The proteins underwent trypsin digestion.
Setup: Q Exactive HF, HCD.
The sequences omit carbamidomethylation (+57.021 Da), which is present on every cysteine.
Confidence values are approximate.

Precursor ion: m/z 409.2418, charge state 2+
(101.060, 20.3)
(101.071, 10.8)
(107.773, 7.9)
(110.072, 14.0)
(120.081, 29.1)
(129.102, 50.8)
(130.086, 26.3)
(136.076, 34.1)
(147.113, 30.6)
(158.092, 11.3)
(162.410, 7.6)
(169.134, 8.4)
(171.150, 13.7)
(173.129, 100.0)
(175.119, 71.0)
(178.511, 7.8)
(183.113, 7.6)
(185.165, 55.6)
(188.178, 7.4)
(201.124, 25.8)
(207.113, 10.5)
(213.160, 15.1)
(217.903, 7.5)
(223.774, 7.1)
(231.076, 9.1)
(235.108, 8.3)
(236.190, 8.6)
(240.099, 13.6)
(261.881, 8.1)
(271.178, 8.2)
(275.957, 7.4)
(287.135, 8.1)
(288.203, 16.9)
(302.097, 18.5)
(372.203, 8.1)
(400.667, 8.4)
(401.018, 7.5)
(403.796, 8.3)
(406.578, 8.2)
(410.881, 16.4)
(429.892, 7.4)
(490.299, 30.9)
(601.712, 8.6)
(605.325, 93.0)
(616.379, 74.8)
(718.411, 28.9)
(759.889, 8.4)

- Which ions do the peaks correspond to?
  175.119: y1 +R, 288.203: y2 +L, 490.299: y4 +TT, 605.325: y5 +D, 718.411: y6 +L, 213.160: b2 +VL, 158.092: y1-NH3, 271.178: y2-NH3, 185.165: a2

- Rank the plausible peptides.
  VLDTTLR
Conf.: firm, 98%

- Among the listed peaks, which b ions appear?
  b2.

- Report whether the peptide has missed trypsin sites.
  It has none.

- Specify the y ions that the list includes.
  y1, y2, y4, y5 and y6.

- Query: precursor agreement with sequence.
  Calculation gives m/z 409.2425, hence an error of -1.8 ppm.